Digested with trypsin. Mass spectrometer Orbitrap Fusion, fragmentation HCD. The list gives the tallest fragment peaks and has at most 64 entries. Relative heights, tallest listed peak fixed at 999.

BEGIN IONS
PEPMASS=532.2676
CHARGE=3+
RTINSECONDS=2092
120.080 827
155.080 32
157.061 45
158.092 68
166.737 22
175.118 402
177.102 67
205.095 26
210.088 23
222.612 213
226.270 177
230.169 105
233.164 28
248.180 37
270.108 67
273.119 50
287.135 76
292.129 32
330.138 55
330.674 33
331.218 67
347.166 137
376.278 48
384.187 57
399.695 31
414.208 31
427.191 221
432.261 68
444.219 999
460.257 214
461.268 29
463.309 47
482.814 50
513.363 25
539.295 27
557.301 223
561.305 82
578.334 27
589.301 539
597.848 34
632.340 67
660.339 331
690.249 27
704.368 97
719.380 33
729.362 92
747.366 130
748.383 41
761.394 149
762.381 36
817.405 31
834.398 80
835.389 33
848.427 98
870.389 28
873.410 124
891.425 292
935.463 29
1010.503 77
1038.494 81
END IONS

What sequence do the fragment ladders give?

With a charge of 3+, the precursor at m/z 532.2676 amounts to 1593.781 Da as a neutral molecule.

Reading the y ions from the C-terminus, with water plus a proton (19.018) as the start:
y1 175.118: +156.100 = R
y3 347.166: +172.048 = a gap that may be D + G (this step gives no order)
y4 444.219: +97.053 = P
y5 557.301: +113.082 = L/I
y6 704.368: +147.067 = F
y7 761.394: +57.026 = G
y8 848.427: +87.033 = S
y9 935.463: +87.036 = S
Taking the last y ion from MH+ leaves 659.33 = residues left unassigned

b ladder as read from the N-terminus, with a proton (1.007) as the base:
b1 331.218: +330.211 = T with the terminal +229.16
b2 460.257: +129.039 = E
b3 589.301: +129.044 = E
b4 660.339: +71.038 = A
b5 747.366: +87.027 = S
b6 834.398: +87.032 = S
b7 891.425: +57.027 = G
b8 1038.494: +147.069 = F

Combined: (tmt)-TEEASSGFLP<172.048>R. These steps give only the mass of each gap. L = Leu or Ile.

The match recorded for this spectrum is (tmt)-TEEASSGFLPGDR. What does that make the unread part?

Gap 172.048 -> GD (172.048)
Whole peptide: calculated 1593.784 Da, measured 1593.781.

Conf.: 0.99
Explained peaks:
m/z 120.080: imm. F
m/z 155.080: int. PG
m/z 158.092: y1-NH3
m/z 175.118: y1
m/z 177.102: int. GF-CO
m/z 205.095: int. GF
m/z 222.612: y4^2
m/z 230.169: whole tag
m/z 270.108: int. PGD
m/z 273.119: y2-NH3
m/z 292.129: int. SGF
m/z 330.138: y3-NH3
m/z 331.218: b1
m/z 347.166: y3
m/z 427.191: y4-NH3
m/z 432.261: a2
m/z 444.219: y4
m/z 460.257: b2
m/z 539.295: y5-H2O
m/z 557.301: y5
m/z 561.305: a3
m/z 589.301: b3
m/z 632.340: a4
m/z 660.339: b4
m/z 704.368: y6
m/z 719.380: a5
m/z 729.362: b5-H2O
m/z 747.366: b5
m/z 761.394: y7
m/z 834.398: b6
m/z 848.427: y8
m/z 873.410: b7-H2O
m/z 891.425: b7
m/z 935.463: y9
m/z 1010.503: a8
m/z 1038.494: b8